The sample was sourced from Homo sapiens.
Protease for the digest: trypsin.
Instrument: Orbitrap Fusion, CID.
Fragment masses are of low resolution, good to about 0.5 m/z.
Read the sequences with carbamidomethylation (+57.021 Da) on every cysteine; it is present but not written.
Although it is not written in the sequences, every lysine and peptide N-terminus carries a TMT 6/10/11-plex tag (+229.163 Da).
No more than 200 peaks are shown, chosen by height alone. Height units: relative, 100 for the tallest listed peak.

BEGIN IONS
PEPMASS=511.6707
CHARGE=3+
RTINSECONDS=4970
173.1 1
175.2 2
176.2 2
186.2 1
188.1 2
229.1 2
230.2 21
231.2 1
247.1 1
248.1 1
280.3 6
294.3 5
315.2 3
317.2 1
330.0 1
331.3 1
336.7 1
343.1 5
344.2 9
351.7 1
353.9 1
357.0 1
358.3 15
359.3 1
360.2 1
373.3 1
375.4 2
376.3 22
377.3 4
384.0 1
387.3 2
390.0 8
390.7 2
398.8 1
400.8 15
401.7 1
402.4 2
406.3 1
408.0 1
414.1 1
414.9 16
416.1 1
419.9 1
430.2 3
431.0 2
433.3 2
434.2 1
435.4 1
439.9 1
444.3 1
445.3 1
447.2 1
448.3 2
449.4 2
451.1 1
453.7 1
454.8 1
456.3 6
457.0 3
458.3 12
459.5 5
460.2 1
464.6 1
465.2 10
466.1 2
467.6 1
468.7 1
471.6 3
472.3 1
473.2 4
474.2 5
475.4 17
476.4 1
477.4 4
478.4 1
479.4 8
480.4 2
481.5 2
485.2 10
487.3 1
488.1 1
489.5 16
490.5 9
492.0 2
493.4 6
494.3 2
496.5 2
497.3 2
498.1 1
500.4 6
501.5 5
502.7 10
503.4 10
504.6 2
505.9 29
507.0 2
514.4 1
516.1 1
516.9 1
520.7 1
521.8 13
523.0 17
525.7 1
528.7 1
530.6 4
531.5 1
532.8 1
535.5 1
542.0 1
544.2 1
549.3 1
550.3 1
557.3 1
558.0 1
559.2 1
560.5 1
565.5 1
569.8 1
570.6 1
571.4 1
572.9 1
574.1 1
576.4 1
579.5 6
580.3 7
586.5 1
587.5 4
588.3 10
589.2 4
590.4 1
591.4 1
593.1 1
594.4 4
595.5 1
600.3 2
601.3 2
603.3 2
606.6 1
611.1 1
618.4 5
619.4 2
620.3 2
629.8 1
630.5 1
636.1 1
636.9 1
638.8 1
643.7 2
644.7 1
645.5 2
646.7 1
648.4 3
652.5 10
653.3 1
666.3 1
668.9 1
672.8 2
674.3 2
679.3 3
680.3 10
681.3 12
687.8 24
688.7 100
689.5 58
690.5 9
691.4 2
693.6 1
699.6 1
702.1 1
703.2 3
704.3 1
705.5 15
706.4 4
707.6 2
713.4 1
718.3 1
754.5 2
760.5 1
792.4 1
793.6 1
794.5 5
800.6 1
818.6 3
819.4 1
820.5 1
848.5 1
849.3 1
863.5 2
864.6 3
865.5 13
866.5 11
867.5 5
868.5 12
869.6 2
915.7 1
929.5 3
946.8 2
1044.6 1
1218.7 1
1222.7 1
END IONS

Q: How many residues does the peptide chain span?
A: It contains 7 residues.

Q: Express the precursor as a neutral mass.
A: Neutral mass: 1531.990 Da; formula: (m/z − 1.00728) × 3.

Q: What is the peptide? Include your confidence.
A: KQLSELK (strong, 90%); else KQISELK (very weak, 5%)
The I/L forms fit the peaks equally well.

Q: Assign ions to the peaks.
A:
294.3	b1 2+
344.2	y4-H2O 2+
358.3	y1-H2O or b2 2+
376.3	y1
377.3	y1 iso1
400.8	y5-H2O 2+
414.9	b3 2+
458.3	b4 2+
489.5	y2
505.9	parent-H2O 3+
523.0	b5 2+
579.5	b6 2+
587.5	b1
618.4	y3
619.4	y3 iso1
705.5	y4
706.4	y4 iso1
818.6	y5
819.4	y5 iso1

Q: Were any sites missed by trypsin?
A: 1: after K1.

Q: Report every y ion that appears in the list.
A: y1, y2, y3, y4 and y5.

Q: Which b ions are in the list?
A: b1, b3, b4, b5 and b6.

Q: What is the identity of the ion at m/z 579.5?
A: The signal at m/z 579.5 is annotated b6 2+: the first 6 residues (KQLSEL), charge 2+.